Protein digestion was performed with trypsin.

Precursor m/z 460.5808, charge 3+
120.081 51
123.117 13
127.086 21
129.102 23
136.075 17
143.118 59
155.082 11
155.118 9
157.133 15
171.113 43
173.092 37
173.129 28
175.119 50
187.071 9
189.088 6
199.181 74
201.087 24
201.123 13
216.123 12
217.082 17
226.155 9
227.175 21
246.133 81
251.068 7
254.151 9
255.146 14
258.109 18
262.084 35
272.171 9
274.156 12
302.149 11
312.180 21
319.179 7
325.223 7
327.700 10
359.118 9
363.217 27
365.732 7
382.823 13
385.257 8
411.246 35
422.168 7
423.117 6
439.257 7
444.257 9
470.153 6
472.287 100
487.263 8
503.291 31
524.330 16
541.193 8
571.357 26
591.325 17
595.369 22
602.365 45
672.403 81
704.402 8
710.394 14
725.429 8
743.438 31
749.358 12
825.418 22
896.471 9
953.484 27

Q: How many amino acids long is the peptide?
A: Residues: 13.

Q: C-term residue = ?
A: The residue is arginine (R).

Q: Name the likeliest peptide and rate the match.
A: LLAEGADDAIVHR
Match probability: 0.99
Could also be: none in contention

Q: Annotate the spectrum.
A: a2 (199.181), y1 (175.119), y3 (411.246), y9 (953.484), y5 (595.369), y7 (825.418), b2 (227.175), y2 (312.180), internal-AEG (258.109), y4 (524.330), y6 (710.394), y4-NH3^2+ (254.151), internal-GADD (359.118), y8 (896.471)

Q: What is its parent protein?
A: Uncharacterized protein (PTSG_10093, F2UPG8, Salpingoeca rosetta), residues 732 to 744 (shared; other genes: 1).

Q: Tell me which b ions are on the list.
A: b2.

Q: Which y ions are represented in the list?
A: y1, y2, y3, y4, y5, y6, y7, y8 and y9.

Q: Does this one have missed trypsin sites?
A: None present.